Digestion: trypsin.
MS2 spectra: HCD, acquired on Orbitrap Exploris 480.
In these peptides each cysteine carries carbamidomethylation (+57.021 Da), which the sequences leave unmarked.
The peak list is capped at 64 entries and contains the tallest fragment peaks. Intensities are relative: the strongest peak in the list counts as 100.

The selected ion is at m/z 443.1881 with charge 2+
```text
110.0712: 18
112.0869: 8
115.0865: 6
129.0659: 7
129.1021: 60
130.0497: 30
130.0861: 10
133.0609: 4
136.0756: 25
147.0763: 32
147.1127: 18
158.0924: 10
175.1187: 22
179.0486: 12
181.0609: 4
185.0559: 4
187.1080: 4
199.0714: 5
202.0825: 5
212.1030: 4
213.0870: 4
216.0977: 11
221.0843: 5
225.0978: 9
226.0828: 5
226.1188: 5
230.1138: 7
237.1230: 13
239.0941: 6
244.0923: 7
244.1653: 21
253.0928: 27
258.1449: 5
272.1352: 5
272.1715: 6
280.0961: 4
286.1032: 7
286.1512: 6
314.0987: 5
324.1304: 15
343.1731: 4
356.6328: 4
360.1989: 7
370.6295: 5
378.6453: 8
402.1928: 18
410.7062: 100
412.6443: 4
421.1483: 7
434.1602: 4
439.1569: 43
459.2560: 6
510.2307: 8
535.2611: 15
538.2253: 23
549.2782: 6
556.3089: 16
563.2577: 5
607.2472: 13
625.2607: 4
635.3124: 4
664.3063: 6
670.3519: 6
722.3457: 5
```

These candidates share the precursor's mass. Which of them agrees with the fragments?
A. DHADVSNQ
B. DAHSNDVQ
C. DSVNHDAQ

A (DHADVSNQ).

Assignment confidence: very high, 99%
Fragment ions:
147.0763: y1
253.0928: b2
324.1304: b3
439.1569: b4
538.2253: b5
625.2607: b6
129.0659: y1-H2O
130.0497: y1-NH3
244.0923: y2-NH3
421.1483: b4-H2O
607.2472: b6-H2O
225.0978: a2
510.2307: a5
110.0712: Imm-H